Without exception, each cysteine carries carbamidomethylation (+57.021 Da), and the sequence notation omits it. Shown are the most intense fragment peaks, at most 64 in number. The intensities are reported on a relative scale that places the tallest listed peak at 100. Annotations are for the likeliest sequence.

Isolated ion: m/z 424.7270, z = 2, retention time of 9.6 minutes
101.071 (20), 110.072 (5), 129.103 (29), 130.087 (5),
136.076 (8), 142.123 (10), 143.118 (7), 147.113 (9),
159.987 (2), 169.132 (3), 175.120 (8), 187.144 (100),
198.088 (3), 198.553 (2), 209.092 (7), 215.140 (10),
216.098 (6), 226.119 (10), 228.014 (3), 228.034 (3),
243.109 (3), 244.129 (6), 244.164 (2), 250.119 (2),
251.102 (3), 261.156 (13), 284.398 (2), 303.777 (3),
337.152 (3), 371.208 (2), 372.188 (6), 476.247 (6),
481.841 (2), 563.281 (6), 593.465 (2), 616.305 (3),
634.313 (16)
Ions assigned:
147.113	y1
261.156	y2
476.247	y4
563.281	y5
634.313	y6
215.140	b2
129.103	y1-H2O
130.087	y1-NH3
244.129	y2-NH3
372.188	y3-NH3
616.305	y6-H2O
187.144	a2
198.088	int. SQ-H2O
216.098	int. SQ
243.109	int. QN
101.071	imm. Q
Likeliest peptide: TIASSQNK (firm)
PTMs: none
Molecular formula: C34H61N11O14
Theoretical neutral mass: 847.4399 Da
Matched intensity: 72%
Protein match: Prohibitin (Phb2, A8DYI6)
Location: 264-271
Taxon: Drosophila melanogaster
Precursor neutral mass: 847.439 Da
Residues the ladder does not order: T1-I2, S5-Q6

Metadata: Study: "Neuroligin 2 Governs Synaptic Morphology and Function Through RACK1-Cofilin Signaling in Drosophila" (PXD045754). This one is from Drosophila melanogaster. Sample conditions: extract: affinity pull-down. Protease: trypsin. The peptide ions were fragmented by HCD; the mass spectrometer was Q Exactive.